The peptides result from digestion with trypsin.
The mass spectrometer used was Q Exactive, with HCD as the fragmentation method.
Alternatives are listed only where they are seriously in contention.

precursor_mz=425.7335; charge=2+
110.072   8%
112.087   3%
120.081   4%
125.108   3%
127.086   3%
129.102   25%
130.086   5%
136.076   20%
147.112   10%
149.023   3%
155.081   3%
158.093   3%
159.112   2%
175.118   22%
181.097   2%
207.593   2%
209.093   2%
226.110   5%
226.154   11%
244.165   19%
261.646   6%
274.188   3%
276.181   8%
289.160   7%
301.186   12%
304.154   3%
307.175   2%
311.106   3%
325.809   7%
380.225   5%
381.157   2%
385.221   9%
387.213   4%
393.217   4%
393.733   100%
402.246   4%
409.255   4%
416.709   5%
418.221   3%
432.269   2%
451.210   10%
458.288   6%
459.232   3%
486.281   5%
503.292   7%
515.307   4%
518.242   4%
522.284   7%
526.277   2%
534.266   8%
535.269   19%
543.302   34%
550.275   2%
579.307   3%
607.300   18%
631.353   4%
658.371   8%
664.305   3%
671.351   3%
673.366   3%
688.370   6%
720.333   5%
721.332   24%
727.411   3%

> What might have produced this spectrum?
RFM[+15.9949]VGPK (98%)

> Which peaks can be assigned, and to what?
393.733	parent-CH4SO 2+
543.302	b5-CH4SO
129.102	y1-H2O
244.165	y2
607.300	b5
301.186	y3
226.154	y2-H2O
147.112	y1
451.210	b3
276.181	a2
522.284	a4
130.086	y1-NH3
486.281	b4-CH4SO
120.081	imm(F)
387.213	b3-CH4SO
304.154	b5 2+
579.307	a5
112.087	imm(R-NH3)
550.275	b4